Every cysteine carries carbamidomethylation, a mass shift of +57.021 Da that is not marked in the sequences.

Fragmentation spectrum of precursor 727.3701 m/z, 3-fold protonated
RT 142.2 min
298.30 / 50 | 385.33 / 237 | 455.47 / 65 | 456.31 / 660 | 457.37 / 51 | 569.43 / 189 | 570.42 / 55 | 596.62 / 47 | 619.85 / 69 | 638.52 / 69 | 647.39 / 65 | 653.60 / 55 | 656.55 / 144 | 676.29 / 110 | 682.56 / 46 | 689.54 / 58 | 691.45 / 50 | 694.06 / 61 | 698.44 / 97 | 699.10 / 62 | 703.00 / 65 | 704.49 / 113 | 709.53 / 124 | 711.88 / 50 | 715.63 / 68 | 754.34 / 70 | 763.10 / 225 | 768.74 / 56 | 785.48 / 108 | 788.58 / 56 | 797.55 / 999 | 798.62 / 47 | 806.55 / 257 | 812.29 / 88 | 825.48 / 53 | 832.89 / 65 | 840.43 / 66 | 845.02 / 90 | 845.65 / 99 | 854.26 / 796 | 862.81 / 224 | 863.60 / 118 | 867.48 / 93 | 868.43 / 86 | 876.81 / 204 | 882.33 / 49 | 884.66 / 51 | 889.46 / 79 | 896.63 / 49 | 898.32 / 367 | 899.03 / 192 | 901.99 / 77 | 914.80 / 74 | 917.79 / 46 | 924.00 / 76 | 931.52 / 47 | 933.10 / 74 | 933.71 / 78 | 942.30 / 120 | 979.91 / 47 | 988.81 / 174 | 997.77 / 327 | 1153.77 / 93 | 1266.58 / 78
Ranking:
  SVEIESIEHELEESIASLR(+10) (prob. 99%)
PTMs: a heavy SILAC label on R19 | Elemental formula: C86[13C]6H152N20[15N]4O36 | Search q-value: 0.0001 | Organism: Staphylococcus aureus | Residues whose order the peaks leave open: S1-V2, E3-I4, S6-I7, H9-L11, L18-R19
Marked peaks: 298.30 [y2] | 385.33 [y3] | 456.31 [y4] | 457.37 [y4 13C] | 569.43 [y5] | 570.42 [y5 13C] | 647.39 [y11++] | 656.55 [y6] | 698.44 [b12++ or y18+++] | 711.88 [y12++] | 763.10 [b13++] | 785.48 [y7] | 797.55 [b14-H2O++] | 806.55 [b14++] | 812.29 [y14++] | 854.26 [b15-H2O++] | 862.81 [b15++] | 867.48 [y15-H2O++] | 876.81 [y15++] | 889.46 [b16-H2O++] | 896.63 [y8-H2O] | 898.32 [b16++] | 942.30 [b17++] | 988.81 [y17-H2O++] | 997.77 [y17++] | 1266.58 [b11]

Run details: Biological source: Staphylococcus aureus subsp. aureus str. Newman. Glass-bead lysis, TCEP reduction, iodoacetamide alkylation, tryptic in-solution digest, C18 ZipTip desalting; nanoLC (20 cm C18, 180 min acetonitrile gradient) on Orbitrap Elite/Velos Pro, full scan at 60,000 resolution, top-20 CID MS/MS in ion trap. Digestion of the proteins employed trypsin. Peptides were fragmented with CID. MS2 resolution: low (0.5 m/z tolerance).